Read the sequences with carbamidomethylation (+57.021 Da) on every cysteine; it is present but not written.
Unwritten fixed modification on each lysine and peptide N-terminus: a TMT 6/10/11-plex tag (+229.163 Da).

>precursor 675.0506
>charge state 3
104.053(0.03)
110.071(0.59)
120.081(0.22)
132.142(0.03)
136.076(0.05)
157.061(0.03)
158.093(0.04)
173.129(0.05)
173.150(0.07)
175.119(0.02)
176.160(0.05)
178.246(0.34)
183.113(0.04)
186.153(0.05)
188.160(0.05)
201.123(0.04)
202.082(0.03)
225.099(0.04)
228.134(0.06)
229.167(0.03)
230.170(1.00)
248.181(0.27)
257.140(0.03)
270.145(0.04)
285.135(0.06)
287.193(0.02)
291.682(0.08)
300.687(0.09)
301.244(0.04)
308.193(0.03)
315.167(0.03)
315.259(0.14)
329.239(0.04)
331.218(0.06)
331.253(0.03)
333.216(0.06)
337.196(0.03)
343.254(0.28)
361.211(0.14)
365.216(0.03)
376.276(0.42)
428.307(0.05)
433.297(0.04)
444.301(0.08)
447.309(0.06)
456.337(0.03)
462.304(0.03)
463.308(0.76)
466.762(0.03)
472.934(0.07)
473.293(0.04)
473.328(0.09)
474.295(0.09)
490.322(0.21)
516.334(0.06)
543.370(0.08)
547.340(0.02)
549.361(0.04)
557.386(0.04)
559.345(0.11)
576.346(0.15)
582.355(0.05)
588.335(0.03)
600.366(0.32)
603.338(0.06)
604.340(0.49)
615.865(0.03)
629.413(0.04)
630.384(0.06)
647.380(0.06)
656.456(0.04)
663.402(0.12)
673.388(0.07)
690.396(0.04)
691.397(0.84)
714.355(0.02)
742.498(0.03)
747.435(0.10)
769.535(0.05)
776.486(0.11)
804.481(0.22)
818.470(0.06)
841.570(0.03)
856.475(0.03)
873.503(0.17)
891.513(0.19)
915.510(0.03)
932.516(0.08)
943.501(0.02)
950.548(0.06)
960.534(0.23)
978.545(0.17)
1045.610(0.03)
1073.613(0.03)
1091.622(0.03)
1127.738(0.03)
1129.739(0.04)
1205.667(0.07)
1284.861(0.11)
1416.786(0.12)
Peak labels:
- y1 +K, 376.276
- y2 +S, 463.308
- y3 +H, 600.366
- y3^2, 300.687
- y4 +F, 747.435
- y5 +A, 818.470
- y6 +N, 932.516
- y6^2, 466.762
- b1 +I, 343.254
- b2 +F, 490.322
- b4 +SN, 691.397
- b5 +I, 804.481
- b6 +S, 891.513
- b7 +S, 978.545
- b8 +I, 1091.622
- b9 +N, 1205.667
- y3-H2O, 582.355
- y3-H2O^2, 291.682
- y4-H2O^2, 365.216
- b3-H2O, 559.345
- b4-H2O, 673.388
- b6-H2O, 873.503
- b7-H2O, 960.534
- b8-H2O, 1073.613
- a1, 315.259
- a3, 549.361
- a4, 663.402
- a5, 776.486
- a7, 950.548
- int(IS-CO), 173.129
- int(IS-H2O), 183.113
- int(IS), 201.123
- int(SN), 202.082
- int(HS), 225.099
- int(NI), 228.134
- int(FH-CO), 257.140
- int(FH), 285.135
- int(SNI), 315.167
- Imm-H, 110.071
- Imm-F, 120.081
- tag ion, 230.170
Interpretation: IFSNISSINAFHSK - 0.99
Modifications: only the fixed ones
Formula: C87[13C]8H149N21[15N]2O25
Theoretical neutral mass: 2022.1304 Da
Precursor error: -0.2 ppm
Explained intensity: 66%
Bonds covered: 12 of 13
Precursor neutral mass: 2022.130 Da
Residues the ladder does not order: S3-N4

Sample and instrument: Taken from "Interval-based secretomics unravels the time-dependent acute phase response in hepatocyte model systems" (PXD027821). Source species: Homo sapiens. Recorded for this sample: material: secretome (cell culture supernatant). The protease used was trypsin. Spectrometer: Q Exactive.